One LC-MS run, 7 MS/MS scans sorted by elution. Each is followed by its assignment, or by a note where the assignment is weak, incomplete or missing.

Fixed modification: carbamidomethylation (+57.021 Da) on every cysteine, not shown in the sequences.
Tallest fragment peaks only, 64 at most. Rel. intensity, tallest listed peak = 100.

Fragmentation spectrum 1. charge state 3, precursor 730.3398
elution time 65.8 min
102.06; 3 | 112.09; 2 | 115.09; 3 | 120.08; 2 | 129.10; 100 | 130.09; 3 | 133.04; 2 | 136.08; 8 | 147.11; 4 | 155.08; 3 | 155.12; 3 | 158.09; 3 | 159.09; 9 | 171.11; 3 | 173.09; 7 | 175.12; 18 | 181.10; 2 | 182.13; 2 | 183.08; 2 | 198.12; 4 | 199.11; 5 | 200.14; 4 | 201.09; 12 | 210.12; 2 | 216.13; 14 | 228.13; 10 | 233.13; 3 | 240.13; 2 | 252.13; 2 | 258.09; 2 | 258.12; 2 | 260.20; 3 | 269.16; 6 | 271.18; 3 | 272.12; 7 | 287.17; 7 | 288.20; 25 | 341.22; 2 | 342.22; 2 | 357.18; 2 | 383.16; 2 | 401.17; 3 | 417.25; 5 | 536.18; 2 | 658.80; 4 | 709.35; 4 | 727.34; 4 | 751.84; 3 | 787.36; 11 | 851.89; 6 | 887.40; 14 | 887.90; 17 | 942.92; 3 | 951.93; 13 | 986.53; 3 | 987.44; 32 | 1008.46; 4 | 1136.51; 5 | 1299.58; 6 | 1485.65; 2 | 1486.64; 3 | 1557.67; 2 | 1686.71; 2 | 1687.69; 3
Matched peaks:
mz,ion
175.12,y1+
288.20,y2+
417.25,y3+
709.35,y5+
658.80,y9++
751.84,y10++
787.36,y11++
851.89,y12++
887.40,y13++
951.93,y14++
987.44,y15++
216.13,b2+
287.17,b3+
158.09,y1-NH3+
271.18,y2-NH3+
1008.46,y7-NH3+
1136.51,y8-NH3+
1299.58,y9-NH3+
1485.65,y10-NH3+
942.92,y14-H2O++
198.12,b2-H2O+
199.11,b2-NH3+
269.16,b3-H2O+
173.09,internal-AE-CO
183.08,internal-AE-H2O
200.14,internal-KA
201.09,internal-AE
258.12,internal-AW
272.12,internal-AEA
401.17,internal-AEAE
102.06,imm E
112.09,imm R-NH3
133.04,imm C(cam)
136.08,imm Y
159.09,imm W
887.90,y13++ 13C
1486.64,y10-NH3+ 13C
Rank 1: SKAEAEAWYQCRYEELR - 0.99
Molecular formula: C95H141N27O31S
Bonds covered: 11 of 16
Protein: Keratin, type II cuticular Hb2 (KRT82, Q9NSB4)
Species: Homo sapiens
Residues whose order the peaks leave open: S1-K2, Y9-R12, Y13-E14

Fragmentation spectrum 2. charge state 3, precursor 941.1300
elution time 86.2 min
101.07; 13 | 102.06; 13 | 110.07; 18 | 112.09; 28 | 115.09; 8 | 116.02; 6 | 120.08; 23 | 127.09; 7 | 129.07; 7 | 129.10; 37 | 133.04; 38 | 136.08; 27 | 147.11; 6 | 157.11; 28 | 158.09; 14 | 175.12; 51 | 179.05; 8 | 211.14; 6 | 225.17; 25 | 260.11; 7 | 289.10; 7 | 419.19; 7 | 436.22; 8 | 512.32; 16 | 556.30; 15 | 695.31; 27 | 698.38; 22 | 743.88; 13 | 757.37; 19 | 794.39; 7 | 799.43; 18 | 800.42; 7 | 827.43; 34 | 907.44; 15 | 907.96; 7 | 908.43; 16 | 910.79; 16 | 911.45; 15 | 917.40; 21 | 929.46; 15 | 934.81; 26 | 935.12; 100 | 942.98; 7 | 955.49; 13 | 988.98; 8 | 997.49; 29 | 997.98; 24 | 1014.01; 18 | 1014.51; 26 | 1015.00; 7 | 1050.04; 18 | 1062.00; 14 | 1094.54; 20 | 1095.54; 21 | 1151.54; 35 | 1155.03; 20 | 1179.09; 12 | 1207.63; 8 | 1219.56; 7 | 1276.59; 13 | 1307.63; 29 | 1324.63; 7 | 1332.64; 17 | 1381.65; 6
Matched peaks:
mz,ion
175.12,y1+
436.22,y4+
695.31,y6+
794.39,y7+
908.43,y8+
1094.54,y10+
1151.54,y11+
1307.63,y13+
997.49,y18++
1062.00,y19++
1155.03,y21++
1219.56,y22++
1332.64,y24++
512.32,b4+
698.38,b6+
827.43,b7+
955.49,b8+
556.30,b9++
757.37,b12++
907.44,b16++
1014.01,b18++
157.11,y1-H2O+
158.09,y1-NH3+
419.19,y4-NH3+
988.98,y18-NH3++
127.09,b2-NH3++
1207.63,b10-NH3+
799.43,a7+
934.81,precursor-H2O+++
935.12,precursor-NH3+++
260.11,internal-VC
101.07,imm Q
102.06,imm E
112.09,imm R-NH3
133.04,imm C(cam)
1014.51,b18++ 13C
1095.54,y10+ 13C
Rank 1: RLLEGEEQRLCEGVGSVNVCVSSSR as its M+1 isotope - 0.90
Molecular formula: C113H194N38O42S2
Bonds covered: 16 of 24
Protein: Keratin, type II cuticular Hb6 (KRT86, O43790)
Species: Homo sapiens
Residues whose order the peaks leave open: G5-E6, L10-E12, G13-V14, C20-V21

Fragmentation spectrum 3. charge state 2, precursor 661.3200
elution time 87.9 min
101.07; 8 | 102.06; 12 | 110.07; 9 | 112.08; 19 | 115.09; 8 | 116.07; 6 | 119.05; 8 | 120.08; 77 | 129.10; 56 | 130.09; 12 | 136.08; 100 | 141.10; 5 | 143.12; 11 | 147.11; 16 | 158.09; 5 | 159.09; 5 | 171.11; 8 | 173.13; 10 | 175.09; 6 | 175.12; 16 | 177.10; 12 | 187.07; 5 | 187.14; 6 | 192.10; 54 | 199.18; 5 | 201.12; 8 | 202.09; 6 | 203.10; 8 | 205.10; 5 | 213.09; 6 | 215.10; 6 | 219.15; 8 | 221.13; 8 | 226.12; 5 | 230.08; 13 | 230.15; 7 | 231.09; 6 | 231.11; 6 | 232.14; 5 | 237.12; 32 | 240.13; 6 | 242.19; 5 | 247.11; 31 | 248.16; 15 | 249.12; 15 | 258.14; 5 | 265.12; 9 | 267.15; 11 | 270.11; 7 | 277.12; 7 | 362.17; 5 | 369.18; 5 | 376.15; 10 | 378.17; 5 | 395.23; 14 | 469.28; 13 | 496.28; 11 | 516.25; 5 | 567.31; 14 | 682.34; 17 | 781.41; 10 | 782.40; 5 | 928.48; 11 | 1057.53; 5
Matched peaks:
mz,ion
147.11,y1+
248.16,y2+
395.23,y3+
496.28,y4+
567.31,y5+
682.34,y6+
781.41,y7+
928.48,y8+
1057.53,y9+
265.12,b2+
129.10,y1-H2O+
130.09,y1-NH3+
230.15,y2-H2O+
247.11,b2-H2O+
376.15,b3-H2O+
237.12,a2+
187.07,internal-DA
215.10,internal-VD
221.13,internal-TF-CO
231.11,internal-TF-H2O
249.12,internal-TF
277.12,internal-EF
362.17,internal-FVD
378.17,internal-TEF
102.06,imm E
120.08,imm F
136.08,imm Y
Rank 1: YTEFVDATFTK - 0.99
Molecular formula: C62H88N12O20
Bonds covered: 9 of 10
Protein: Ferroxidase HEPHL1 (HEPHL1, Q6MZM0)
Species: Homo sapiens
Residues whose order the peaks leave open: Y1-T2

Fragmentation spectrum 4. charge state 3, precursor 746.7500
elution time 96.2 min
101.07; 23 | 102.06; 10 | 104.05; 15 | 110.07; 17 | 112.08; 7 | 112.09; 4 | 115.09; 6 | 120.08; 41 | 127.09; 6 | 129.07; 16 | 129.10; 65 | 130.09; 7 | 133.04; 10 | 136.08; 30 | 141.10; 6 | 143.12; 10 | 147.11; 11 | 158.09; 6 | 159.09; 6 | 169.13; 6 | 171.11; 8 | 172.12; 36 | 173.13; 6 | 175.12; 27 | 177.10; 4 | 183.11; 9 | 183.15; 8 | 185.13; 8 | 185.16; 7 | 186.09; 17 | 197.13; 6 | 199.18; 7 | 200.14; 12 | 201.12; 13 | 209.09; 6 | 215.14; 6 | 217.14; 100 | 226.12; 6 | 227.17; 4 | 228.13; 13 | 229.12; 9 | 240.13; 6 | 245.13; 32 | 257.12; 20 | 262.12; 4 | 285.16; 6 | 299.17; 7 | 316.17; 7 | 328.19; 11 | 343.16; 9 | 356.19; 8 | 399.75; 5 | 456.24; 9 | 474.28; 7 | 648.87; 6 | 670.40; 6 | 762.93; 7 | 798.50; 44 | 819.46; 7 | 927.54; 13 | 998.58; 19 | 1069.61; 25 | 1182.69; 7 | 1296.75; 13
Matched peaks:
mz,ion
147.11,y1+
474.28,y4+
798.50,y7+
399.75,y7++
927.54,y8+
998.58,y9+
1069.61,y10+
1182.69,y11+
1296.75,y12+
648.87,y12++
762.93,y14++
819.46,y15++
245.13,b2+
316.17,b3+
129.10,y1-H2O+
130.09,y1-NH3+
217.14,a2+
257.12,internal-AGQ
285.16,internal-GQV
299.17,internal-NLA
343.16,internal-DIN
356.19,internal-AGQV
456.24,internal-QVLD
101.07,imm Q
102.06,imm E
104.05,imm M
112.09,imm R-NH3
Rank 1: MIAGQVLDINLAAEPKVNRGK as its M+1 isotope - 0.70; or MIAGQ[Deamidated]VLDINLAAEPKVNRGK - 0.15
Protein: Heterogeneous nuclear ribonucleoproteins C1/C2 (HNRNPC, P07910)
Species: Homo sapiens

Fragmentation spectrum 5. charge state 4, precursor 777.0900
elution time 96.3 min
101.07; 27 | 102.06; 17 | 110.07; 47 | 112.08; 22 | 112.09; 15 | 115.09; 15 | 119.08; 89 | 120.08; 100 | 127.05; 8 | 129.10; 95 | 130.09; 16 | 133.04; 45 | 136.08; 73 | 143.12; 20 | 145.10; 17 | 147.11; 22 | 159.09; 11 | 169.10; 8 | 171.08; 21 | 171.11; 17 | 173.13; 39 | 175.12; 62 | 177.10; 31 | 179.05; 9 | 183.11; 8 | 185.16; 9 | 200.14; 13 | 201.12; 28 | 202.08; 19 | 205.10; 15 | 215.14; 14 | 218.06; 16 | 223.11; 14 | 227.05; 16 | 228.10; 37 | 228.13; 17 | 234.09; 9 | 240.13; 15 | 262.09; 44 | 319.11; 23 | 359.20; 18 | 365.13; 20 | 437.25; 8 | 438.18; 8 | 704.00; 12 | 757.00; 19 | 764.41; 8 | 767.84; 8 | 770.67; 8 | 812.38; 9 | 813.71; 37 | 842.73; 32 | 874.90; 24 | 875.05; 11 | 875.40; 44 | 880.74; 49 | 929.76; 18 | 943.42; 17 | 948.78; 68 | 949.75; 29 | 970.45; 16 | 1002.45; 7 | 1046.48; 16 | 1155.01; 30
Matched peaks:
mz,ion
175.12,y1+
359.20,y3+
874.90,y16++
757.00,y20+++
813.71,y22+++
842.73,y23+++
880.74,y24+++
929.76,y25+++
948.78,y26+++
262.09,b2+
319.11,b3+
812.38,y7-NH3+
970.45,y9-NH3+
1046.48,y19-NH3++
1155.01,y21-NH3++
234.09,a2+
365.13,internal-CGF
112.09,imm R-NH3
120.08,imm F
133.04,imm C(cam)
875.40,y16++ 13C
Rank 1: TCGFNSIGCGFRPGNFSCVSACGPRPSR - 0.90
Molecular formula: C128H197N43O40S4
Bonds covered: 9 of 27
Protein: Keratin, type II cuticular Hb3 (KRT83, P78385)
Species: Homo sapiens
Residues whose order the peaks leave open: T1-C2, I7-G8, C9-R12, P13-R25, P26-S27

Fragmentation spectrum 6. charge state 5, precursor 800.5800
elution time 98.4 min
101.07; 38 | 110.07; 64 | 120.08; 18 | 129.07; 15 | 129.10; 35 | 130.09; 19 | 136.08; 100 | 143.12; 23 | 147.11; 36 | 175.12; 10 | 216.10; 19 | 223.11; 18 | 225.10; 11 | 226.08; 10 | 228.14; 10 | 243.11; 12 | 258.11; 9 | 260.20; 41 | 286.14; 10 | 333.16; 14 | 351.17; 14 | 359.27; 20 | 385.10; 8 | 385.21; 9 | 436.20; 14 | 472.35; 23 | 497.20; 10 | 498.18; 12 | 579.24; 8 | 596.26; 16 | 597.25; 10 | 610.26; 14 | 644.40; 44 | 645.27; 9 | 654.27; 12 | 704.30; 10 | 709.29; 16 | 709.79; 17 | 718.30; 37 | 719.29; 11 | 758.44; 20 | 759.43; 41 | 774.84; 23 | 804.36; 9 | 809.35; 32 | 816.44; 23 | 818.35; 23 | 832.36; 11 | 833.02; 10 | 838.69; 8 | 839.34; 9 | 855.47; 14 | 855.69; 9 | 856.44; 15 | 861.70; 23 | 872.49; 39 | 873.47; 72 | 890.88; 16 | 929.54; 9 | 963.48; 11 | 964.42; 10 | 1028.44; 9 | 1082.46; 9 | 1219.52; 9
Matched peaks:
mz,ion
147.11,y1+
260.20,y2+
359.27,y3+
472.35,y4+
644.40,y6+
758.44,y7+
872.49,y8+
129.07,b2+
216.10,b3+
832.36,b8+
1082.46,b10+
1219.52,b11+
610.26,b11++
718.30,b13++
774.84,b14++
818.35,b15++
1028.44,b18++
838.69,b22+++
129.10,y1-H2O+
130.09,y1-NH3+
645.27,b12-NH3++
709.29,b13-H2O++
809.35,b15-H2O++
890.88,b16-H2O++
101.07,a2+
225.10,internal-HS
228.14,internal-IN
243.11,internal-NQ
258.11,internal-QE
286.14,internal-GDL
385.21,internal-GDLV
110.07,imm H
120.08,imm F
136.08,imm Y
709.79,b13-H2O++ 13C
Rank 1: AGSYTSQHSYHSELSYQESFHSSINQGLNNGDLVLK as its M+1 isotope - 0.80; or AGSYTSQHSYHSELSYQESFHSSINQGLNN[Deamidated]GDLVLK - 0.10
Protein: V-set and immunoglobulin domain-containing protein 8 (VSIG8, P0DPA2)
Species: Homo sapiens

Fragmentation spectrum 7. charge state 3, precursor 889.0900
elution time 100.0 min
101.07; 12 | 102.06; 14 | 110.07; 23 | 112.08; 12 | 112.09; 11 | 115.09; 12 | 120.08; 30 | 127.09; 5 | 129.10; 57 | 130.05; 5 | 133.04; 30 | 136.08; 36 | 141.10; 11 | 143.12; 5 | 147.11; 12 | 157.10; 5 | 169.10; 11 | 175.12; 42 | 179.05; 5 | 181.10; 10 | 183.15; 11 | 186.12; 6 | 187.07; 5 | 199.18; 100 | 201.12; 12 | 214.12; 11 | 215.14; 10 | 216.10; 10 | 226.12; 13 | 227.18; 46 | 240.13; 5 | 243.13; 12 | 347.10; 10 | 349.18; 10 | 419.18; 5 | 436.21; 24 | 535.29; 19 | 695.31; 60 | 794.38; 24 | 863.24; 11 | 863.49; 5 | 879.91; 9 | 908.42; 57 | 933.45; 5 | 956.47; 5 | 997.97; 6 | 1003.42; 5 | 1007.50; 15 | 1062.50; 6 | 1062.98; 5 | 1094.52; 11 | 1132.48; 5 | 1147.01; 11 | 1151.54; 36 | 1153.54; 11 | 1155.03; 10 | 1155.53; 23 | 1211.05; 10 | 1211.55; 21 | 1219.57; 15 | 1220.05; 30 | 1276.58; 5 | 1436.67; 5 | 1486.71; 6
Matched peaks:
mz,ion
175.12,y1+
349.18,y3+
436.21,y4+
535.29,y5+
695.31,y6+
794.38,y7+
908.42,y8+
1007.50,y9+
1094.52,y10+
1151.54,y11+
1436.67,y14+
933.45,y17++
997.97,y18++
1062.50,y19++
1155.53,y21++
1220.05,y22++
1276.58,y23++
227.18,b2+
956.47,b8+
419.18,y4-NH3+
1147.01,y21-NH3++
1211.05,y22-H2O++
1211.55,y22-NH3++
199.18,a2+
129.10,internal-GV-CO
157.10,internal-GV
186.12,internal-VN-CO
187.07,internal-EG
214.12,internal-VN
215.14,internal-LE-CO
243.13,internal-LE
347.10,internal-CEG
102.06,imm E
112.09,imm R-NH3
133.04,imm C(cam)
Rank 1: LLEGEEQ[Deamidated]RLCEGVGSVNVCVSSSR - 0.99
Molecular formula: C107H181N33O42S2
Bonds covered: 18 of 23
Protein: Keratin, type II cuticular Hb6 (KRT86, O43790)
Species: Homo sapiens
Residues whose order the peaks leave open: G4-E5, L9-C10, E11-V13

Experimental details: The sample was taken from Homo sapiens. Sample conditions: material: peripheral blood mononuclear cells; treatment: inflammatory stimulation; extract: nuclear proteins; method: Q Exactive LC-MS/MS. The peptides result from digestion with trypsin. Fragmentation | HCD.